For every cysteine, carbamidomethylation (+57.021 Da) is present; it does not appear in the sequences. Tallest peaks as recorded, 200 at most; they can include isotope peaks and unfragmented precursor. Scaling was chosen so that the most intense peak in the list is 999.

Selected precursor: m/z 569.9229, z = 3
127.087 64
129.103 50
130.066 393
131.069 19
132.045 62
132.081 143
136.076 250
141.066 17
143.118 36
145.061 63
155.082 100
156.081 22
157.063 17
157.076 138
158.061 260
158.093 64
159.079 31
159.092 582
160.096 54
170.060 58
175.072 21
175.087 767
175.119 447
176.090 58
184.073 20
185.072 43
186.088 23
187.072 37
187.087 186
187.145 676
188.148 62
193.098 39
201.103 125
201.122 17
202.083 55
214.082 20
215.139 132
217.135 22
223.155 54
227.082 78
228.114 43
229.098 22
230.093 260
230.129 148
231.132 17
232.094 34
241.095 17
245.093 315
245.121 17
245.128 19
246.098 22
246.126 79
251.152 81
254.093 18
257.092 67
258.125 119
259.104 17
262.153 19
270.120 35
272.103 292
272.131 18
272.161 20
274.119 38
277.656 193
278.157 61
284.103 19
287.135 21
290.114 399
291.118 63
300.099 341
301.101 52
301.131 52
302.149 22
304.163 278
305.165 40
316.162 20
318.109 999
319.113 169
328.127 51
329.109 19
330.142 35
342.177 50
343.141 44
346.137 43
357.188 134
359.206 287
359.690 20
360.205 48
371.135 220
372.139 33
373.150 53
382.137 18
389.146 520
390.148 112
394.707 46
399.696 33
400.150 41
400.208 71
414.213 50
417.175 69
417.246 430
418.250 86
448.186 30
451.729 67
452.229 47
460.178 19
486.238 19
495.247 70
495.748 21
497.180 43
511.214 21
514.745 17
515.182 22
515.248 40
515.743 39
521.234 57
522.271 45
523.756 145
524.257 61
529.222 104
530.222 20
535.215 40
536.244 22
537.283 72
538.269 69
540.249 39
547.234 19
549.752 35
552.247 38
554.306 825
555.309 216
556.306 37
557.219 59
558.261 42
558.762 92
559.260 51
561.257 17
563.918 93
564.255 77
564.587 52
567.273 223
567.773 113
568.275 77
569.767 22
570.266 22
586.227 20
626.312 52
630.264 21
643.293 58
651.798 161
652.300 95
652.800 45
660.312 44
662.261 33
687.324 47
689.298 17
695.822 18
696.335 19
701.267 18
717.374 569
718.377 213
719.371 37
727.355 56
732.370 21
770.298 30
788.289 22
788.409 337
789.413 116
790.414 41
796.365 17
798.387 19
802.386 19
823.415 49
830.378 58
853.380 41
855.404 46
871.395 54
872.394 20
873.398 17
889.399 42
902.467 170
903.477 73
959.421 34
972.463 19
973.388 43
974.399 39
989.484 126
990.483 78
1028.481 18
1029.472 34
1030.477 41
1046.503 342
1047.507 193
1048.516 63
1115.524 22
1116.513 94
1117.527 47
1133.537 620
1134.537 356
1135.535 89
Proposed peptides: {"W[Oxidation]DAWSGSNAYHIER": "about even"}
Neutral mass: 1706.747 Da
Fragment annotation:
imm. Y: 136.076
internal-SG: 145.061
y1-NH3: 158.093
internal-DA-CO: 159.079
imm. W: 159.092
imm. W 13C: 160.096
a1: 175.087
y1: 175.119
a1 13C: 176.090
internal-SN-H2O: 184.073
internal-NA: 186.088
internal-DA: 187.072
internal-SN: 202.083
internal-SGS-H2O: 214.082
internal-HI-CO: 223.155
internal-AW-CO: 230.129
internal-AW-CO 13C: 231.132
internal-SGS: 232.094
internal-GSN-H2O: 241.095
internal-WS-CO: 246.126
internal-HI: 251.152
internal-AW: 258.125
internal-GSN: 259.104
internal-WS: 274.119
y4^2: 277.656
y4^2 13C: 278.157
y2-NH3: 287.135
a2: 290.114
a2 13C: 291.118
b2-H2O: 300.099
b2-H2O 13C: 301.101
internal-YH: 301.131
y2: 304.163
y2 13C: 305.165
b2: 318.109
b2 13C: 319.113
internal-GSNA: 330.142
internal-SGSN: 346.137
b3-H2O: 371.135
b3-H2O 13C: 372.139
internal-DAW: 373.150
b3: 389.146
b3 13C: 390.148
y6^2: 394.707
internal-YHI: 414.213
y3: 417.246
y3 13C: 418.250
y7^2: 451.729
y7^2 13C: 452.229
y8-H2O^2: 486.238
y8^2: 495.247
y8^2 13C: 495.748
y9-H2O^2: 514.745
y9-NH3^2: 515.248
y9^2: 523.756
y9^2 13C: 524.257
y4-NH3: 537.283
y4: 554.306
y4 13C: 555.309
b4-H2O: 557.219
y10-H2O^2: 558.261
y10-NH3^2: 558.762
y10-NH3^2 13C: 559.260
p-H2O^3: 563.918
p-H2O^3 13C: 564.255
p-H2O^3 13C2: 564.587
y10^2: 567.273
y10^2 13C: 567.773
y10^2 13C2: 568.275
y11-NH3^2: 651.798
y11-NH3^2 13C: 652.300
y11-NH3^2 13C2: 652.800
y11^2: 660.312
b5: 662.261
b6-H2O: 701.267
y5: 717.374
y5 13C: 718.377
y6: 788.409
y6 13C: 789.413
y6 13C2: 790.414
y8-NH3: 972.463
b9-H2O: 973.388
b9-H2O 13C: 974.399
y8: 989.484
y8 13C: 990.483
y9-NH3: 1029.472
y9-NH3 13C: 1030.477
y9: 1046.503
y9 13C: 1047.507
y9 13C2: 1048.516
y10-H2O: 1115.524
y10-NH3: 1116.513
y10: 1133.537
y10 13C: 1134.537
y10 13C2: 1135.535

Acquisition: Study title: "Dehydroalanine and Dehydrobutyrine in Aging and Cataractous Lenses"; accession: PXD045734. Organism: Homo sapiens. Sample details: material: lens fiber cells; extract: urea-insoluble fraction. Proteins were cut into peptides with trypsin. Measured on Q Exactive (HCD).